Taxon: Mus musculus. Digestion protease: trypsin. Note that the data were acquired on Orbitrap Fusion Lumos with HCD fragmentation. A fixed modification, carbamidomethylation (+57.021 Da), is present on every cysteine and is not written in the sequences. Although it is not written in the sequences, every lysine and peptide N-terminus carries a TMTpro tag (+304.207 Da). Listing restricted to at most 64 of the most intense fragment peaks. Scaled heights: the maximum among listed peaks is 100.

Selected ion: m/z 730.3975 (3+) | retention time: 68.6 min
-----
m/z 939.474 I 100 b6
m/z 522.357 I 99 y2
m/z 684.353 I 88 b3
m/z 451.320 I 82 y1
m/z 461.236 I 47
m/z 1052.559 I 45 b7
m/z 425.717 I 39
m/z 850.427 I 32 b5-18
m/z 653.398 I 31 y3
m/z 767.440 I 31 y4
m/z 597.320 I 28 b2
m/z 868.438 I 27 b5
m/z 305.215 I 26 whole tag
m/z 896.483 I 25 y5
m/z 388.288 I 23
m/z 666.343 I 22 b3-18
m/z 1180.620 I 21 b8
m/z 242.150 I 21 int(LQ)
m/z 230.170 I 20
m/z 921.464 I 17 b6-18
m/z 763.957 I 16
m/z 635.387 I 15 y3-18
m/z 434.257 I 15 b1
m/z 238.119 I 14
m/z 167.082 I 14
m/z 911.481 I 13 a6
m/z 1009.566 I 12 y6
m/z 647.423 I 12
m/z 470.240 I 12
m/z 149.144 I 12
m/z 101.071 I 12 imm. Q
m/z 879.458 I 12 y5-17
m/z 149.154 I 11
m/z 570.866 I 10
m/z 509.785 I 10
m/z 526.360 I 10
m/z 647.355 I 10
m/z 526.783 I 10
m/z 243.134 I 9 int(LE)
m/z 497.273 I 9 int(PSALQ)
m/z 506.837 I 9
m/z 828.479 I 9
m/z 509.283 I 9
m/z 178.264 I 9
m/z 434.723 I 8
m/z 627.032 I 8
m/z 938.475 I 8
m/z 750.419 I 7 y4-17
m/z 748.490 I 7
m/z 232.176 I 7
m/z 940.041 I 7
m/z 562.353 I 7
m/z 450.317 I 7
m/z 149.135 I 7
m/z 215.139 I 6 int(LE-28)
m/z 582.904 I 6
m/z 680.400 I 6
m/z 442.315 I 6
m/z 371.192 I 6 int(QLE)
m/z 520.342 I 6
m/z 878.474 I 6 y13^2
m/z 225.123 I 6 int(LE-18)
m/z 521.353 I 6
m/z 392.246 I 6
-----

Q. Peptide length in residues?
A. 14 residues in total.

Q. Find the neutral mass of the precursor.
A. 2188.171 Da, obtained as 3 × (m/z − 1.00728).

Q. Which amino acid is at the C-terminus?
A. Lysine (K)

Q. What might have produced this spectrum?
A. EYSPSALQLENMAK
Estimated confidence: confident

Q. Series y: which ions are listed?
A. y1, y2, y3, y4, y5, y6 and y13.

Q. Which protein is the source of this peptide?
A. FYVE and coiled-coil domain-containing protein 1 (Fyco1, Q8VDC1), residues 327 to 340.

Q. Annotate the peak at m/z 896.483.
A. m/z 896.483 is labelled y5, which refers to the last 5 residues (ENMAK), charge 1+.